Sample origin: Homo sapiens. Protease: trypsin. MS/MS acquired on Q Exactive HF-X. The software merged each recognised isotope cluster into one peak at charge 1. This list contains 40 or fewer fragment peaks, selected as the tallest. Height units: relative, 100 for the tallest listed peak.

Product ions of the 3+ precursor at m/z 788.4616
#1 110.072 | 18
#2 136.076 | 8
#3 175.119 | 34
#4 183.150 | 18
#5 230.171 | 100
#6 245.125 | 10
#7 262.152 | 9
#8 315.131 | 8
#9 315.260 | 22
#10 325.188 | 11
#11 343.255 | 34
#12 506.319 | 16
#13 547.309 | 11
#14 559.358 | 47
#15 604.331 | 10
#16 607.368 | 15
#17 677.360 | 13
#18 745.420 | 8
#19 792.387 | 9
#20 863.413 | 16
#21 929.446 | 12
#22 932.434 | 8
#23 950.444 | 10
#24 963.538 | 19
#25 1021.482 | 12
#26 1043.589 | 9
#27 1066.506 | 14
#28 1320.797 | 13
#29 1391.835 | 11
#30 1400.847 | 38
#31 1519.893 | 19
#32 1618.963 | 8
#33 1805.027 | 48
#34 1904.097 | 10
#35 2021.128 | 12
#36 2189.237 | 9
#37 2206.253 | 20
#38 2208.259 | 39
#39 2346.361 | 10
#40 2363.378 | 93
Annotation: y1 = 175.119; y2 = 262.152; y5 = 559.358; y7 = 745.420; y10 = 1043.589; y11 = 1400.847; y16 = 2021.128; b1 = 343.255; b2 = 506.319; b3 = 607.368; b6 = 963.538; b7 = 1320.797; b8 = 1391.835; b9 = 1519.893; b10 = 1618.963; b12 = 1805.027; b13 = 1904.097; y2-17 = 245.125; a1 = 315.260; prec = 2363.378; Imm-Y = 136.076; tag ion = 230.171
Sequence: [TMT6plex]-LYTLQDK[TMT6plex]AQVADVVVSR, confident, 99%
Mods: a TMT 6/10/11-plex tag on the N-terminus and a TMT 6/10/11-plex tag on K7
Formula: C100[13C]8H181N25[15N]2O31
Calculated mass: 2362.3626 Da
Share of listed intensity explained: 70%
Bond coverage: 12 of 16
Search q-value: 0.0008
From protein: Fatty acid synthase (FASN, P49327)
Position in protein: 1066-1082
Neutral mass: 2362.363 Da